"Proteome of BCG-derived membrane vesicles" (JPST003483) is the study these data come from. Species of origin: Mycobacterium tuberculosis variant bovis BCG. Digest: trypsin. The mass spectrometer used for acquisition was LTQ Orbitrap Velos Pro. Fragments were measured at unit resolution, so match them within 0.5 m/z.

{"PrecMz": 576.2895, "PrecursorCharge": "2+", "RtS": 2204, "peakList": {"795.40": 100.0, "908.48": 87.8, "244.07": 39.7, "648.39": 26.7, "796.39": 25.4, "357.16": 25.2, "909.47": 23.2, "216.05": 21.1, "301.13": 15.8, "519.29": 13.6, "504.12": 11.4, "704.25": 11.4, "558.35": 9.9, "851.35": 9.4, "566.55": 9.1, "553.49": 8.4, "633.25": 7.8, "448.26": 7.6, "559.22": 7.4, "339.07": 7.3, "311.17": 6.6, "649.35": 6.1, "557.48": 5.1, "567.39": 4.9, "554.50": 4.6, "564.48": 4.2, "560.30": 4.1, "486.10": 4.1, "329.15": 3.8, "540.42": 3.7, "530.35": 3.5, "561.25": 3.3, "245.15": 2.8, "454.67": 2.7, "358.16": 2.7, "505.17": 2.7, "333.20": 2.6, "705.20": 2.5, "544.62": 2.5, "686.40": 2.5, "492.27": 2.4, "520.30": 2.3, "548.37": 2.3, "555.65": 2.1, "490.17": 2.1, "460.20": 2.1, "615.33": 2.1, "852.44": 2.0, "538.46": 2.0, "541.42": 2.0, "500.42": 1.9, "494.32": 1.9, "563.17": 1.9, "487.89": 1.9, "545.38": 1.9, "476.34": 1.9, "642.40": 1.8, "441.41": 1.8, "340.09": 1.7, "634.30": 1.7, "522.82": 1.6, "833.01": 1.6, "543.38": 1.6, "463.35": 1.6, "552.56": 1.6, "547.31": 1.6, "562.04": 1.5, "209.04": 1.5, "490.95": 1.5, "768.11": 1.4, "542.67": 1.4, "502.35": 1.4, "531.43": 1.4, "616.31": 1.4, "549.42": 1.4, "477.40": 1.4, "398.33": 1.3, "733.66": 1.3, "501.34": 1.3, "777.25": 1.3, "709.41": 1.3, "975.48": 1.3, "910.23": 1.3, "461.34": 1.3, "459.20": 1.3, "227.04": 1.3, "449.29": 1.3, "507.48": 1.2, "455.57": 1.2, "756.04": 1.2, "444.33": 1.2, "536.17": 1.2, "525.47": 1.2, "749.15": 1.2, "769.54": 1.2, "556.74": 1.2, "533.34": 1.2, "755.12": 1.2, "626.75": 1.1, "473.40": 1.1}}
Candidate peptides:
  (cam)-DALFEAFGPK: toss-up
  D(cam)ALFEAFGPK: long shot
Observed mass: 1150.564 Da
Labelled peaks, assuming the first:
| m/z | ion |
|---|---|
| 795.40 | y7 |
| 908.48 | y8 |
| 244.07 | b2 or y2 |
| 648.39 | y6 |
| 796.39 | y7 M+1 |
| 357.16 | b3 |
| 909.47 | y8 M+1 |
| 216.05 | a2 |
| 301.13 | y3 |
| 519.29 | y5 |
| 504.12 | b4 |
| 704.25 | b6 |
| 851.35 | b7 |
| 633.25 | b5 |
| 448.26 | y4 |
| 339.07 | b3-H2O |
| 649.35 | y6 M+1 |
| 329.15 | a3 |
| 358.16 | b3 M+1 |
| 505.17 | b4 M+1 |
| 705.20 | b6 M+1 |
| 686.40 | b6-H2O |
| 520.30 | y5 M+1 |
| 615.33 | b5-H2O |
| 852.44 | b7 M+1 |
| 634.30 | b5 M+1 |
| 449.29 | y4 M+1 |